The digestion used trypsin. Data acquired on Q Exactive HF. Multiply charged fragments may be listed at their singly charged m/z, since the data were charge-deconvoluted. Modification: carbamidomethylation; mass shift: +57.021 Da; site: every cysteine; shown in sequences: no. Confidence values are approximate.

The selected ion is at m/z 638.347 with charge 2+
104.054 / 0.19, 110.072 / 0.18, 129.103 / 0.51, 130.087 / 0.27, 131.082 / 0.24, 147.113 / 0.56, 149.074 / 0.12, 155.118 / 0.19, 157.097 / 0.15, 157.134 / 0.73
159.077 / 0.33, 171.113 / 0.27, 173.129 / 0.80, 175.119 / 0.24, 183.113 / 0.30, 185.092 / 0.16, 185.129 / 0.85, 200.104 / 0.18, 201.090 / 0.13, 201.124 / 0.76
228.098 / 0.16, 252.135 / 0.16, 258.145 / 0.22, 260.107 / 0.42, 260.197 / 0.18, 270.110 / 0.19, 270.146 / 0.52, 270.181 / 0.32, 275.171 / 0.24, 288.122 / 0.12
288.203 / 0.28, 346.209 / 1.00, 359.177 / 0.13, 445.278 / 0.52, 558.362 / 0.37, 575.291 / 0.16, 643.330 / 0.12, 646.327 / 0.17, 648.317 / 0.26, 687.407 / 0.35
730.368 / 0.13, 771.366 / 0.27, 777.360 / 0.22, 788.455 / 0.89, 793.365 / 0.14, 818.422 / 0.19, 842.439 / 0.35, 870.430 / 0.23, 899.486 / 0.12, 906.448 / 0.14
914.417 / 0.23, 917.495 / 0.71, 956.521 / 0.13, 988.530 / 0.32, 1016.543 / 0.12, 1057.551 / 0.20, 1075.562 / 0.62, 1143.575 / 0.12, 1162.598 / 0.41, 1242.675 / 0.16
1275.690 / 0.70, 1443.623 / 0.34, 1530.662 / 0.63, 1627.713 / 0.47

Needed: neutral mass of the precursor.
Subtract 1.00728 from the m/z and multiply the result by 2: 1274.679 Da.

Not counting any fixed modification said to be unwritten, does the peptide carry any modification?
Nope.

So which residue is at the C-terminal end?
The residue is lysine (K).

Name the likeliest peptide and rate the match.
LSSAETELVAQK, probability 0.99

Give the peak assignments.
y1-H2O = 129.103, y1-NH3 = 130.087, int(SA-CO) = 131.082, y1 = 147.113, int(SA) = 159.077, int(VA) = 171.113, a2 = 173.129, b2-H2O = 183.113, int(AQ) = 200.104, b2 = 201.124, y2-NH3 = 258.145, int(SAE-H2O) = 270.110, b3-H2O = 270.146, y2 = 275.171, int(SAE) = 288.122, y3 = 346.209, y4 = 445.278, y5 = 558.362, y6 = 687.407, y7 = 788.455, y8-H2O = 899.486, y8 = 917.495, y9 = 988.530, y10-H2O = 1057.551, y10 = 1075.562, y11 = 1162.598, precursor = 1275.690

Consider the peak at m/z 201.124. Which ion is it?
m/z 201.124 represents b2, namely the first 2 residues (LS), charge 1+.

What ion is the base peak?
m/z 346.209 is assigned as y3, that is, the last 3 residues (AQK), charge 1+.

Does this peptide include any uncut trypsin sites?
The peptide contains none.

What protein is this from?
Uncharacterized protein (SMACR_03465, A0A8S8ZXP4), residues 378 to 389.